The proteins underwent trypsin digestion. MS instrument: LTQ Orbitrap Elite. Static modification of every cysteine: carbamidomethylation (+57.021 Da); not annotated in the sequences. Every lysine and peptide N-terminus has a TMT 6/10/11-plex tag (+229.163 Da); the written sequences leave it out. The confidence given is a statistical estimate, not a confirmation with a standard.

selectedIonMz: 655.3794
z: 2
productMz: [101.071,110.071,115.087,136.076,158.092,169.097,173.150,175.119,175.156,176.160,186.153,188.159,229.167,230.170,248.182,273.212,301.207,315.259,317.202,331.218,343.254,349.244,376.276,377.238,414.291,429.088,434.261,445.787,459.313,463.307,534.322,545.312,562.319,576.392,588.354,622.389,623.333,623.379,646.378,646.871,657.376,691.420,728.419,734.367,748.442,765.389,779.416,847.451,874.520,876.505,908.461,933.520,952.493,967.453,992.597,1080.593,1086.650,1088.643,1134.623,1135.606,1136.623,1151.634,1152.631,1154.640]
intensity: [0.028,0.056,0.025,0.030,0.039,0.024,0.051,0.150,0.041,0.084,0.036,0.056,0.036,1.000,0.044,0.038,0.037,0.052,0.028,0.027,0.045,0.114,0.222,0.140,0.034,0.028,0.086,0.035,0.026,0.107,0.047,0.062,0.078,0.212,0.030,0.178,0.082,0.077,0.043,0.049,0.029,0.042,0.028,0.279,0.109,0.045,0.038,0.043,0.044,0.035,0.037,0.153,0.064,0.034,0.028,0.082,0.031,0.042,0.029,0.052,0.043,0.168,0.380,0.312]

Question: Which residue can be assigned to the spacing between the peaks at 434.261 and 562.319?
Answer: The peaks are 128.058 apart, matching glutamine (Q) with residue mass 128.059.

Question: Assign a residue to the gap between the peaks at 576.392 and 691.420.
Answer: The residue mass of aspartate (D) is 115.027, which matches the gap of 115.028.

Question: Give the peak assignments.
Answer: 101.071: imm(Q), 230.170: tag ion, 349.244: a1, 376.276: y1, 377.238: b1, 434.261: b2, 463.307: y2, 534.322: a3, 562.319: b3, 576.392: y3, 646.378: prec-H2O 2+, 646.871: prec-NH3 2+, 691.420: y4, 734.367: b5, 748.442: y5, 847.451: b6, 876.505: y6, 933.520: y7

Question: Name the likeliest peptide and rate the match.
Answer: FGQGDLSK (prob. 99%)

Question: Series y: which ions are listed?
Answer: y1, y2, y3, y4, y5, y6 and y7.